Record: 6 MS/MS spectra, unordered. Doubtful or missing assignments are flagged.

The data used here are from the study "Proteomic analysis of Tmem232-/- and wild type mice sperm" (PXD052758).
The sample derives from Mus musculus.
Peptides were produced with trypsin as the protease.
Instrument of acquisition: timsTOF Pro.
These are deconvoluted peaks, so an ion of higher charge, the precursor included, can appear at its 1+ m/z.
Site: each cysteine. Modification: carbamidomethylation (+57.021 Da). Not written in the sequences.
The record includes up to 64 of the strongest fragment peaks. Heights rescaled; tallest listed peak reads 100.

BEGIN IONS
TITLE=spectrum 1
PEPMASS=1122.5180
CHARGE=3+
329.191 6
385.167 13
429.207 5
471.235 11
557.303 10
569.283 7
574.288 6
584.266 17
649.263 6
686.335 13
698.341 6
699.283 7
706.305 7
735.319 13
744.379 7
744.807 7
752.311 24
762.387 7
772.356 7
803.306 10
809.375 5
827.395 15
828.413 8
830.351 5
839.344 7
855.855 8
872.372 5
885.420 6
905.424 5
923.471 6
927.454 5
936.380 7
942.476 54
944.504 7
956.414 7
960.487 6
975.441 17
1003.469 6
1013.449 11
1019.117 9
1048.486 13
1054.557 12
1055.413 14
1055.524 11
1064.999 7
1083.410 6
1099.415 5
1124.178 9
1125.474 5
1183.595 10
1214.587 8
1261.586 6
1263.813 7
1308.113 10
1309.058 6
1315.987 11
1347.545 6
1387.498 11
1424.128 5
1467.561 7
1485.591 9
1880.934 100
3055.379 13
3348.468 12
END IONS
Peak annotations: {"y18": 1880.93, "b7": 752.31, "y8-NH3": 827.40, "b10": 1055.41, "y6": 686.34, "y10": 1054.56, "y9++": 471.24, "y5": 557.30, "y11": 1183.60, "b14": 1485.59, "y16++": 828.41, "b8": 839.34, "b14-H2O": 1467.56, "y3": 329.19}
Suggested sequence: TTSTM(+15.99)DVSTDSEDVPQLSGQSEIPSAEDLPGR
Match confidence: 0.90
Could also be: n/a
Modifications: oxidation on M5 | Chemical formula: C136H221N37O60S | Explained intensity: 36% | Order not shown by the fragments: T1-V7, T9-D10, S11-V14, P15-Q16, L17-S21, P24-A26, D28-L29, P30-R32

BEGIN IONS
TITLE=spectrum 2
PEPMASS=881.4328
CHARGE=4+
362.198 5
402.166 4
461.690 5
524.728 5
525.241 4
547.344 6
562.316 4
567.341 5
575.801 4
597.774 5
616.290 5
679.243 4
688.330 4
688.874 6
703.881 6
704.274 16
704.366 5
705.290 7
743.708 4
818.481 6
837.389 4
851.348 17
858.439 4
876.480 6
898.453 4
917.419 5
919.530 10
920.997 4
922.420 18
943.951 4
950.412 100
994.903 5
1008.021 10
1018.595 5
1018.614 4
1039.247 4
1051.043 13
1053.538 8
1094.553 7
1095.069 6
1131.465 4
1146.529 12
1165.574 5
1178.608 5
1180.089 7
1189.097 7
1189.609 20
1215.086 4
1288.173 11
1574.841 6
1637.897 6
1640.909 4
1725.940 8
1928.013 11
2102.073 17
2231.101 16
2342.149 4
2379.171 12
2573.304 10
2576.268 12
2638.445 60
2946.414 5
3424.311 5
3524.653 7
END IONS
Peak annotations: {"b8": 950.41, "a8": 922.42, "b7": 851.35, "b6": 704.27, "y19++": 1051.04, "b10": 1146.53, "y23": 2573.30, "y8": 919.53, "y15": 1725.94, "y21++": 1189.10, "y21-H2O++": 1180.09, "y4": 547.34, "y7": 818.48, "y9": 1018.60, "y23+++": 858.44}
Suggested sequence: ACSRNDFVPVFESSSNSMTFQIVTGLTKFPR
Match confidence: 0.90
Could also be: n/a
Modifications: only the fixed ones | Chemical formula: C155H240N42O48S2 | Explained intensity: 40% | Order not shown by the fragments: A1-D6, P9-V10, F11-E12, S13-N16, S17-I22, G25-T27, K28-R31

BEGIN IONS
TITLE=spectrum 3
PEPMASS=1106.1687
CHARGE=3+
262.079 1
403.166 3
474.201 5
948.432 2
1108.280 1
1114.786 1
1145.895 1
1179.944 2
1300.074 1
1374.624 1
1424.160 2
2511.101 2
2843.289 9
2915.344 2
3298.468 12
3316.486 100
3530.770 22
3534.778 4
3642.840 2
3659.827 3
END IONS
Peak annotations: {"precursor": 3316.49, "y24": 2843.29, "b4": 474.20, "b3": 403.17, "y22++": 1300.07}
Suggested sequence: ECLAPFSGGSFFEHEGRPLCENHFHAQR
Match confidence: 0.60
Could also be: n/a

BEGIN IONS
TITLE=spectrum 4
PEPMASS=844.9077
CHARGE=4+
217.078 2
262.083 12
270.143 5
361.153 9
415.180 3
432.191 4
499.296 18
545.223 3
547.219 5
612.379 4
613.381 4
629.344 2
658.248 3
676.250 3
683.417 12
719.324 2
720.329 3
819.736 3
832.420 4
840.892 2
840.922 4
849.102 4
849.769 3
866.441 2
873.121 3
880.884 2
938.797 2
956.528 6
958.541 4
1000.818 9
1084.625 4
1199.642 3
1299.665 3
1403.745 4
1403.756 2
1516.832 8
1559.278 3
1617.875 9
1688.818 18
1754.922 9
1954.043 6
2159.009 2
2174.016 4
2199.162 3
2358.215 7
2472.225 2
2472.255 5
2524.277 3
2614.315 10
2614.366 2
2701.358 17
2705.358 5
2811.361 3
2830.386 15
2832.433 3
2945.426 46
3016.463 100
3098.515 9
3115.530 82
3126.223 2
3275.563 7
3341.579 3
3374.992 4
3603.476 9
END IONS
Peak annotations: {"y27": 3016.46, "y28": 3115.53, "y26": 2945.43, "y4": 499.30, "y24": 2701.36, "y25": 2830.39, "b2": 262.08, "y6": 683.42, "y23": 2614.32, "y28-NH3": 3098.52, "b3": 361.15, "y14": 1617.88, "y15": 1754.92, "y13": 1516.83, "y20": 2358.22, "y29": 3275.56, "y8": 956.53, "b5": 547.22, "y21": 2472.26, "b4": 432.19, "y12": 1403.75, "y9": 1084.63, "y5": 612.38, "b6": 676.25, "b6-H2O": 658.25, "y10": 1199.64, "internal VADE": 415.18}
Suggested sequence: TCVADESAANCDKSLHTLFGDKLCAIPNLR
Match confidence: 0.99
Could also be: n/a
Modifications: only the fixed ones | Chemical formula: C141H230N42O48S3 | Explained intensity: 74% | Order not shown by the fragments: C11-L15, F19-G20, L23-C24, P27-R30

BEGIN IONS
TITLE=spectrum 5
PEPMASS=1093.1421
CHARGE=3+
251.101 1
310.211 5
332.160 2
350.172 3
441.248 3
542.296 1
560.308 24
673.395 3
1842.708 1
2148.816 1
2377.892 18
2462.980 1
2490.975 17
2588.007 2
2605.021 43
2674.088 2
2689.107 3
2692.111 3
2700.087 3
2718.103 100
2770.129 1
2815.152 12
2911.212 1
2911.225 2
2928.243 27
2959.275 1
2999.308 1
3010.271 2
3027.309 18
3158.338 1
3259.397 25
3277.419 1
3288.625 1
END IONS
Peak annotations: {"b23": 2718.10, "b22": 2605.02, "b25": 2928.24, "y5": 560.31, "b20": 2377.89, "b26": 3027.31, "b21": 2490.98, "b24": 2815.15, "internal PIV": 310.21, "b23-H2O": 2700.09, "y6": 673.40, "y3": 350.17, "b22-NH3": 2588.01, "y3-H2O": 332.16, "b26-NH3": 3010.27, "b27": 3158.34, "b18": 2148.82, "b25-NH3": 2911.21, "precursor": 3277.42, "y5-H2O": 542.30, "a26": 2999.31, "a21": 2462.98}
Suggested sequence: TSGYLTTHTYCCSHGDFCNDINLPIVMT
Match confidence: 0.90
Could also be: n/a
Modifications: only the fixed ones | Chemical formula: C139H209N37O47S4 | Explained intensity: 87% | Order not shown by the fragments: T1-C18, N19-D20

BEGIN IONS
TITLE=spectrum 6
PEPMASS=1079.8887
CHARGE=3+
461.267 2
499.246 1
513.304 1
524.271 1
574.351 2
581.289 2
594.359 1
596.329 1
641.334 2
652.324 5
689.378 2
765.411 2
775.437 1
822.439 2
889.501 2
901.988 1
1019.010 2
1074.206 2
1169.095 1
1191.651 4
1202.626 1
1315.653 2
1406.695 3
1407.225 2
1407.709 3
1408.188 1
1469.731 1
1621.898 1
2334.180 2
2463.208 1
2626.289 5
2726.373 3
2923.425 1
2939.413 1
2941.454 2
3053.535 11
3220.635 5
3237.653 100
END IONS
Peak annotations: {"precursor": 3237.65, "y26": 3053.54, "y22": 2626.29, "y24++": 1406.70, "y5": 574.35, "y20": 2334.18, "precursor-NH3+++": 1074.21, "y8": 889.50, "y6": 689.38, "y4": 461.27, "y21": 2463.21, "b5": 513.30, "b6-H2O": 594.36, "y25-NH3": 2923.43, "y11": 1202.63, "b7": 775.44}
Suggested sequence: AILQSVYECIEKACEKLGQQSIDISNIK
Match confidence: 0.90
Could also be: n/a
Modifications: only the fixed ones | Chemical formula: C139H233N37O47S2 | Explained intensity: 76% | Order not shown by the fragments: A1-I2, L3-Q4, C9-L17, G18-Q20, S21-I22, S25-K28